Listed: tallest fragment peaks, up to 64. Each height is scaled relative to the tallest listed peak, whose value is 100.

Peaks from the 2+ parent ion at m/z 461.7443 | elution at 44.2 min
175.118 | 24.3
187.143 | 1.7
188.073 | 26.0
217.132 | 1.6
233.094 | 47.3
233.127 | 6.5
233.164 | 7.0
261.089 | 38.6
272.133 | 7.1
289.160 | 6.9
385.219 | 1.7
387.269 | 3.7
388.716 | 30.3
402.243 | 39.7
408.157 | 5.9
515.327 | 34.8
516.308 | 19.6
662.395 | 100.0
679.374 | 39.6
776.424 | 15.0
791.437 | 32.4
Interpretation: MEFIINR
ID confidence: 0.99
PTMs: none; Calculated monoisotopic mass: 921.4742 Da; Precursor mass error: -0.2 ppm; Backbone bonds with an ion: 6 of 6; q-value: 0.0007; Order not shown by the fragments: none
Identified fragments:
| m/z | ion |
|---|---|
| 175.118 | y1 |
| 233.094 | a2 |
| 261.089 | b2 |
| 272.133 | y2-NH3 |
| 289.160 | y2 |
| 385.219 | y3-NH3 |
| 402.243 | y3 |
| 408.157 | b3 |
| 515.327 | y4 |
| 662.395 | y5 |
| 791.437 | y6 |

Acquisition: Proteins were proteolysed with trypsin. MS instrument: Q Exactive.